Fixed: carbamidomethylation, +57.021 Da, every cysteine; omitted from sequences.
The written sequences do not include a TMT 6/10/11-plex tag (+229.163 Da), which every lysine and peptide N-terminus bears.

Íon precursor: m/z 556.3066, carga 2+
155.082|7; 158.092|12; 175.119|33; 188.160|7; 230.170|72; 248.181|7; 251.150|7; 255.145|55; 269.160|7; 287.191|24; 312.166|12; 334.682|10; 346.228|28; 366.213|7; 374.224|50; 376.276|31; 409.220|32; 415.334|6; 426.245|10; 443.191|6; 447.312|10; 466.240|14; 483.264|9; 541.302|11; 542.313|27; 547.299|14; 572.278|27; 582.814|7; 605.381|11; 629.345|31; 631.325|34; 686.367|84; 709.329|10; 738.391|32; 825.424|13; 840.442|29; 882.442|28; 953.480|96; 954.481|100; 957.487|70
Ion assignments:
175.119: y1 +R
426.245: y4 +PGP
483.264: y5 +G
738.391: y8 +PAS
825.424: y9 +S
287.191: b1 +G
374.224: b2 +S
542.313: b4 +PA
629.345: b5 +S
686.367: b6 +G
840.442: b8 +PG
158.092: y1-17
255.145: y2-17
312.166: y3-17
409.220: y4-17
466.240: y5-17
346.228: a2
547.299: precursor-18(2+)
155.082: int(GP)
230.170: intact tag
Assignment: GSPASGPGPR
Conf.: 0.99
Modified residues: only the fixed ones | Molecular formula: C44[13C]4H79N14[15N]O15 | Protein: Thymidine kinase 2, mitochondrial (TK2, O00142) | Position in protein: 23-32 | Species: Homo sapiens

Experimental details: Sample species: Homo sapiens. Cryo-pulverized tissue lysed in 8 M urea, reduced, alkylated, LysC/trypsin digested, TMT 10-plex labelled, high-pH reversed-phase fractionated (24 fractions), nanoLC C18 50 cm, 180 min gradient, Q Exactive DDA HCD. Recorded for this sample: material: lung tissue; clinical group: never-smoker lung adenocarcinoma without EGFR or ALK alteration; extract: tryptic peptides, high-pH reversed-phase fraction, global proteome; fraction: 24. The peptides come from proteins digested with trypsin. Instrument = Q Exactive; fragmentation = HCD.